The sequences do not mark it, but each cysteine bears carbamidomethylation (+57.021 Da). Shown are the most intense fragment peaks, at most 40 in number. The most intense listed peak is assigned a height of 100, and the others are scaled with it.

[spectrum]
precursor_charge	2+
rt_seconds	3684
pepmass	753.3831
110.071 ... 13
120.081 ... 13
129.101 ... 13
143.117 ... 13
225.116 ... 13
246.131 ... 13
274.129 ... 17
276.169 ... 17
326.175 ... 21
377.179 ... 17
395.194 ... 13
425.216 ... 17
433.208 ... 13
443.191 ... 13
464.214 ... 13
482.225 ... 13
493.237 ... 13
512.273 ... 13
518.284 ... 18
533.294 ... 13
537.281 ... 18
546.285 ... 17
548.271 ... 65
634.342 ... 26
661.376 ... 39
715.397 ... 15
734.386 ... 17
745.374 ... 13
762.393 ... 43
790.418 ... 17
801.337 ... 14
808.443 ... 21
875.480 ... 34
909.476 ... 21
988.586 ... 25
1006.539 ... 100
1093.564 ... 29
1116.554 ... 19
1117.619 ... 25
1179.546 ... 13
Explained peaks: y2 at 276.169, y6 at 548.271, y7 at 661.376, y8 at 808.443, y9 at 909.476, y10 at 1006.539, y11 at 1093.564, b3 at 326.175, y8-18 at 790.418, b4-18 at 395.194, b5-18 at 482.225, SPTF internal at 433.208, Imm-F at 120.081
Putative peptide: (pyro)-QLTSSPTFISGGATR, probability 0.99
Molecular formula: C65H104N18O23
Theoretical neutral mass: 1504.7522 Da
Precursor error: -0.3 ppm
Share of listed intensity explained: 45%
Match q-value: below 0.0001
Residues whose order the peaks leave open: Q1-T3, S10-A13, T14-R15

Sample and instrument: The sample is from Cyprinus carpio. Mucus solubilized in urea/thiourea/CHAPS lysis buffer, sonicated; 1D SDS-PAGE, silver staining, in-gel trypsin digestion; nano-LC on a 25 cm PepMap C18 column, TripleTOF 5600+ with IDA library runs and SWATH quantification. Experimental condition: material: skin mucus; treatment: Ichthyophthirius multifiliis exposure by cohabitation; time: 1 day post-exposure; group: exposed 1 day. Cleavage enzyme: trypsin. MS instrument: TripleTOF 5600.